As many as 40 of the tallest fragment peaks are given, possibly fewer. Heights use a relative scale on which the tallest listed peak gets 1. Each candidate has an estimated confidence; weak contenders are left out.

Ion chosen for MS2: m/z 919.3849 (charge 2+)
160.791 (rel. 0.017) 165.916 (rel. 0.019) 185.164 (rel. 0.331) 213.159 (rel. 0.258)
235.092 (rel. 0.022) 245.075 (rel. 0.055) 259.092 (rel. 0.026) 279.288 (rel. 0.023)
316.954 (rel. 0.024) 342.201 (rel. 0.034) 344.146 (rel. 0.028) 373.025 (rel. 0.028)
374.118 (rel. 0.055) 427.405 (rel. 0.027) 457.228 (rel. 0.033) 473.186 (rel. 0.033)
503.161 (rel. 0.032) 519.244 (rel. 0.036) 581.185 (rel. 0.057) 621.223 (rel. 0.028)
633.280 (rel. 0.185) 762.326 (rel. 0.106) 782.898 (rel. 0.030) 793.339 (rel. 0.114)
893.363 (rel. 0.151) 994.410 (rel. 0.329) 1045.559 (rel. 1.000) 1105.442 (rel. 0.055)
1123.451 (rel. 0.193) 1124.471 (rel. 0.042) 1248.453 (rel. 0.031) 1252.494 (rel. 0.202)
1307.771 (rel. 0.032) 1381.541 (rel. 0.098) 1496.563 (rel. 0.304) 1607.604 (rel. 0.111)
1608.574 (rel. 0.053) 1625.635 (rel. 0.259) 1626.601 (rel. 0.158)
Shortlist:
  IVEDEEETMENNEEK - near certain
Chemical formula: C73H116N18O35S | Calculated mass: 1836.7571 Da | Error: -1.0 ppm | Explained intensity: 59% | Backbone bonds with an ion: 10 of 14 | Protein match: Bcl-2-associated transcription factor 1 (BCLAF1, Q9NYF8) | Position in protein: 897-911 | Protein's organism: Homo sapiens | Observed mass: 1836.755 Da | Order not fixed by the main ion series: I1-V2, N12-K15
Matched peaks:
ion	m/z
a2+	185.164
b2+	213.159
ED internal	245.075
EE internal	259.092
b3+	342.201
VED internal	344.146
EDE internal	374.118
b4+	457.228
VEDE internal	473.186
EDEE internal	503.161
y4+	519.244
y5+	633.280
y6+	762.326
y7+	893.363
y8+	994.410
y9-H2O+	1105.442
y9+	1123.451
y10+	1252.494
y11+	1381.541
y12+	1496.563
y13-H2O+	1607.604
y13-NH3+	1608.574

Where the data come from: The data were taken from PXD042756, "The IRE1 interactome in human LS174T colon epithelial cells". This one is from Homo sapiens. Experimental condition: strain: LS174T; material: colon epithelial cell line. Protease for the digest: trypsin. Measurements were performed with Q Exactive as the instrument. Fragment m/z values are singly charged equivalents where a charge could be assigned, and as recorded otherwise.